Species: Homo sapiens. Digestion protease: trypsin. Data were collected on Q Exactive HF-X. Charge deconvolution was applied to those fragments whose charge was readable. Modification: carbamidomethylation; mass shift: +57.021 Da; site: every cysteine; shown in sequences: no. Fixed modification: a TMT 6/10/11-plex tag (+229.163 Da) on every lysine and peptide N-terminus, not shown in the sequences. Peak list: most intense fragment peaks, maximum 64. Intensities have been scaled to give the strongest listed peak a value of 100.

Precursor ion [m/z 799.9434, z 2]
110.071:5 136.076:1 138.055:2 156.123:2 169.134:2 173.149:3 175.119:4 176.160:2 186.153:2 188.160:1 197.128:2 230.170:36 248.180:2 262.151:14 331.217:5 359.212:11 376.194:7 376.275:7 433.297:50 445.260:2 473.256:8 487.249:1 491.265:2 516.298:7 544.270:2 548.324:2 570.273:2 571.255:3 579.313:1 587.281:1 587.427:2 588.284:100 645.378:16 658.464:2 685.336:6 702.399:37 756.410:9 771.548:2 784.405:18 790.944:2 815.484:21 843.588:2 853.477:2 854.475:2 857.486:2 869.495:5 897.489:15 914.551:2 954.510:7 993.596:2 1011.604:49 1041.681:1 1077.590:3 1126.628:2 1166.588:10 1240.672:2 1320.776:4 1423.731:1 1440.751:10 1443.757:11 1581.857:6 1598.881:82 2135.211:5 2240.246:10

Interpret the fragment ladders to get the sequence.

A precursor at m/z 799.9434 with charge 2+ means a neutral mass of 1597.872 Da.

y ladder, read from the C-terminal end, beginning with water plus a proton (19.018):
y1 376.275: +357.257 = K(+229.16)
y2 433.297: +57.022 = G
y3 548.324: +115.027 = D
y4 645.378: +97.054 = P
y5 702.399: +57.021 = G
y6 815.484: +113.085 = L/I
y7 914.551: +99.067 = V
y8 1011.604: +97.053 = P
y9 1126.628: +115.024 = D
y10 1240.672: +114.044 = N
Mass difference, last y ion to MH+: 358.21 = E with the terminal +229.16

b fragments, read from the N-terminus, starting with one proton (1.007):
b1 359.212: +358.205 = E with the terminal +229.16
b2 473.256: +114.044 = N
b3 588.284: +115.028 = D
b4 685.336: +97.052 = P
b5 784.405: +99.069 = V
b6 897.489: +113.084 = L/I
b7 954.510: +57.021 = G
b9 1166.588: +212.078 = possibly D + P
Step from the last b ion to MH+ less water: 414.28 = possibly G + K(+229.16)

ENDPVLGPDGK, calculated mass 1597.872 Da, is the peptide that was matched. Note that the steps do not separate L from I.

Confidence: 99%
Fragment annotation: 588.284: b3, 1598.881: parent, 433.297: y2, 1011.604: y8, 702.399: y5, 230.170: intact tag, 815.484: y6, 784.405: b5, 645.378: y4, 897.489: b6, 359.212: b1, 1166.588: b9, 756.410: a5, 473.256: b2, 954.510: b7, 376.275: y1, 685.336: b4, 331.217: a1, 869.495: a6, 571.255: b3-NH3, 790.944: parent-H2O^2+, 993.596: y8-H2O, 914.551: y7, 197.128: int. PV, 445.260: a2, 1240.672: y10, 169.134: int. PV-CO, 548.324: y3, 570.273: b3-H2O, 1126.628: y9, 579.313: int. PVLGPD